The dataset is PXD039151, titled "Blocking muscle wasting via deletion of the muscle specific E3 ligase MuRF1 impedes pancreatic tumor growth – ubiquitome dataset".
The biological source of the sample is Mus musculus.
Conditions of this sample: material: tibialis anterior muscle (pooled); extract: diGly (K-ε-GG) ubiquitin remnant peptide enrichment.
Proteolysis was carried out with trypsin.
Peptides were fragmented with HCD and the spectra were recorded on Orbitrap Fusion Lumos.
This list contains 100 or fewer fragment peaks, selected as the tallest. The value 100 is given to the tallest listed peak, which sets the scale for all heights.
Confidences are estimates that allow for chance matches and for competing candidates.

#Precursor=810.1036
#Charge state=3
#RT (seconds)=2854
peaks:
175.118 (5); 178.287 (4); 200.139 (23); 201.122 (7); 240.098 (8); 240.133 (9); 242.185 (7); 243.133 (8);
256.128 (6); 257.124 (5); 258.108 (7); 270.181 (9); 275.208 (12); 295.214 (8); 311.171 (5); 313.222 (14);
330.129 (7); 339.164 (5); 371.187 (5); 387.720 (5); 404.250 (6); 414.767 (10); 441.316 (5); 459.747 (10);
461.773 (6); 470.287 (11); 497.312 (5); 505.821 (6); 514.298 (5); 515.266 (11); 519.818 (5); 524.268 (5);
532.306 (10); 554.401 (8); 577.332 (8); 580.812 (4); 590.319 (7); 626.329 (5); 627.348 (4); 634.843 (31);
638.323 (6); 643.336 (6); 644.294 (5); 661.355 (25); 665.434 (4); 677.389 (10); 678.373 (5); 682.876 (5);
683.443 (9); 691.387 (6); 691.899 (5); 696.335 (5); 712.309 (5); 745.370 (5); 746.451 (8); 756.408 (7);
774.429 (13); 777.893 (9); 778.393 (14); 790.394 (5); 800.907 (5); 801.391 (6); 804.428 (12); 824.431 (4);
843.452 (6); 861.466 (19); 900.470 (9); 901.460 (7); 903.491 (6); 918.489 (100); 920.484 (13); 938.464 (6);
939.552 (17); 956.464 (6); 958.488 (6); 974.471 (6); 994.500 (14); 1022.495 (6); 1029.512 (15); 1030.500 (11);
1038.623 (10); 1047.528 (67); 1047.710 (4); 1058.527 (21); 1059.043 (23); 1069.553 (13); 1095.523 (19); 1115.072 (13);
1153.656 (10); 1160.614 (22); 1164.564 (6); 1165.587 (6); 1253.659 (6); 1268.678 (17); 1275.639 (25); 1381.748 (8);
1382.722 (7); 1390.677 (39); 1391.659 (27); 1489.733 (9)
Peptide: AKIKLEQQVDDLEGSLEQEKK
Confidence: 0.99
Close rivals: nothing close
Molecular formula: C104H178N28O38
Calculated mass: 2427.2857 Da
Intensity explained: 70%
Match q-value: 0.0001
Measured neutral mass: 2427.289 Da
Order not fixed by the main ion series: A1-K2
Matched peaks: 918.489 = y8 | 1047.528 = y9 | 1390.677 = y12 | 634.843 = b11²⁺ | 1275.639 = y11 | 661.355 = y5 | 200.139 = b2 | 1160.614 = y10 | 1058.527 = y18²⁺ | 861.466 = y7 | 939.552 = b8 | 1268.678 = b11 | 1029.512 = y9-H2O | 313.222 = b3 | 994.500 = y17²⁺ | 774.429 = y6 | 1115.072 = y19²⁺ | 275.208 = y2 | 804.428 = parent-NH3³⁺ | 1030.500 = y9-NH3 | 515.266 = y9-H2O²⁺ | 470.287 = b8²⁺ | 1038.623 = b9 | 532.306 = y4 | 459.747 = y8²⁺ | 1153.656 = b10 | 900.470 = y8-H2O | 1489.733 = y13 | 683.443 = b6 | 1381.748 = b12 | 243.133 = internal LE | 577.332 = b10²⁺ | 554.401 = b5 | 240.098 = internal EQ-H2O | 295.214 = b3-H2O | 242.185 = internal KI | 258.108 = internal EQ | 901.460 = y8-NH3 | 201.122 = internal SL | 330.129 = internal VDD | 843.452 = y7-H2O | 461.773 = b8-NH3²⁺ | 691.387 = b12²⁺ | 404.250 = y3 | 638.323 = y11²⁺ | 643.336 = y5-H2O | 745.370 = y13²⁺ | 626.329 = b11-NH3²⁺ | 519.818 = b9²⁺ | 441.316 = b4 | 524.268 = y9²⁺ | 514.298 = y4-H2O | 387.720 = y6²⁺ | 682.876 = b12-NH3²⁺ | 257.124 = internal QQ | 580.812 = y10²⁺ | 665.434 = b6-H2O